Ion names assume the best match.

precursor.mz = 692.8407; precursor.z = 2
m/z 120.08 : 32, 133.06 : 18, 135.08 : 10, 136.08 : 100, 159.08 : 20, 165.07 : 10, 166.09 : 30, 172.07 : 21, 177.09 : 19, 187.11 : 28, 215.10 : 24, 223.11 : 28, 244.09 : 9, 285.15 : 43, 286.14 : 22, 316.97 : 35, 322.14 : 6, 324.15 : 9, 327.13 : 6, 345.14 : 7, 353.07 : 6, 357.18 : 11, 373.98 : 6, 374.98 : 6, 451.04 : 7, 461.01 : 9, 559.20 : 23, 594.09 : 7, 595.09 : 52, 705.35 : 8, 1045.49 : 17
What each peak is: 120.08 immonium F, 136.08 immonium Y, 159.08 internal SA, 166.09 y1, 172.07 b2, 223.11 y2, 244.09 internal DQ, 285.15 b3, 322.14 internal YSA, 324.15 y3, 327.13 internal DQT-18, 345.14 internal DQT, 357.18 internal IDQ, 705.35 b7
Proposed peptide: NGIYSAVIDQTGF
Confidence in the match: 99%
Competing matches: -
Mods: none
Chemical formula: C62H93N15O21
Calculated mass: 1383.6670 Da
Precursor mass error: -0.1 ppm
Bonds covered: 6 of 12
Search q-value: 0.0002
From protein: Ribosomal RNA-processing protein 9 (RRP9, Q06506)
Neutral mass: 1383.667 Da
Order not fixed by the main ion series: N1-G2, Y4-V7, I8-Q10

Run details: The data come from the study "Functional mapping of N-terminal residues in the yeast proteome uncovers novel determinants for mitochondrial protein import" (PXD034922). Organism: Saccharomyces cerevisiae. Sample details: strain: BY4741; material: cells; genotype: NAT3-protein A tagged; treatment: bait Nat3p (NatB); extract: IgG affinity purification of translating ribosomes (sel-TRAP). Enzyme: trypsin. Acquired on Q Exactive with HCD.